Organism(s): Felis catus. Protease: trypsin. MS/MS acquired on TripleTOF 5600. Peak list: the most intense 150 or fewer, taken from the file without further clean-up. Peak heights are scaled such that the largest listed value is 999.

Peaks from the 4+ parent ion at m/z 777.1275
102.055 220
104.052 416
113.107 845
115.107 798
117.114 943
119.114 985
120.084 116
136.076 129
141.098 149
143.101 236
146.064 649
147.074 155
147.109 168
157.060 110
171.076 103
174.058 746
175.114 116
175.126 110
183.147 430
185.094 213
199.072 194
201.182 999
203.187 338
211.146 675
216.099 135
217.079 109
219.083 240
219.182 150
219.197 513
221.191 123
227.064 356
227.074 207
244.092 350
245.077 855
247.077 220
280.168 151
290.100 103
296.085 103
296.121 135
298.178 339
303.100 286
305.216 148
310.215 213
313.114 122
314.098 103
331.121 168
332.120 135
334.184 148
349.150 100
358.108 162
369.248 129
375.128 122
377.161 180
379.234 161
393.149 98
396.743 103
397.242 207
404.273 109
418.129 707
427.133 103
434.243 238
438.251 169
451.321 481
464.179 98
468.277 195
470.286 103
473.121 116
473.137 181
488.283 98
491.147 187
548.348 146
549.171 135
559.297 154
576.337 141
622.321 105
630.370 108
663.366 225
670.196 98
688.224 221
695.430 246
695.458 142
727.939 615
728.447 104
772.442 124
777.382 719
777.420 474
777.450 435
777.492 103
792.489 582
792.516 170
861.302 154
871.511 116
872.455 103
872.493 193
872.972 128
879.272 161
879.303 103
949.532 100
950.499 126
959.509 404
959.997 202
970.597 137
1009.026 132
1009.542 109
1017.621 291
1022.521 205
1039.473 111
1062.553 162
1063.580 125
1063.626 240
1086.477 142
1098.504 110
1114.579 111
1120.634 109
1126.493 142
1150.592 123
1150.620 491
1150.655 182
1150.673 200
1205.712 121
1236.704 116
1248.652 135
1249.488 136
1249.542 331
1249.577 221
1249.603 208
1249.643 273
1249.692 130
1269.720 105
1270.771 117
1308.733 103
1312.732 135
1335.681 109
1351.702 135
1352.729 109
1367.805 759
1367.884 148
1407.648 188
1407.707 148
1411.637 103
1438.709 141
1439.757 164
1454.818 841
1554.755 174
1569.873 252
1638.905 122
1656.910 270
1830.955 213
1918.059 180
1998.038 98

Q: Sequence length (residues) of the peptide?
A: It has 25 residues.

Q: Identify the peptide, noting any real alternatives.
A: [Acetyl]-MEDMDQSPLVSSSSDSPPRPQPPFK[iTRAQ8plex] (prob. 99%)

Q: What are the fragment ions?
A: imm E = 102.055, imm M = 104.052, tag reporter = 113.107, tag reporter = 115.107, tag reporter = 117.114, tag reporter = 119.114, a1 = 146.064, b1 = 174.058, SSD internal = 290.100, SPL internal = 298.178, b2 = 303.100, DQS-H2O internal = 313.114, DQS internal = 331.121, y4^2 = 396.743, SPLV internal = 397.242, b3 = 418.129, y1 = 451.321, EDMD internal = 491.147, b4 = 549.171, y3 = 695.430, y10^2 = 727.939, y10^2 13C = 728.447, y4 = 792.489, y13^2 = 872.455, b7 = 879.272, y15-H2O^2 = 950.499, y15^2 = 959.509, y16^2 = 1009.026, y6 = 1017.621, y8 = 1270.771, y22-H2O^2 = 1335.681, y9 = 1367.805, y10 = 1454.818, y11 = 1569.873, y12-H2O = 1638.905, y12 = 1656.910, y14 = 1830.955

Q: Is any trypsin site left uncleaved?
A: Missed cleavages: none.

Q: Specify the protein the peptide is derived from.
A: Reticulon (RTN4, A0ABI7VS56), residues 1 to 25.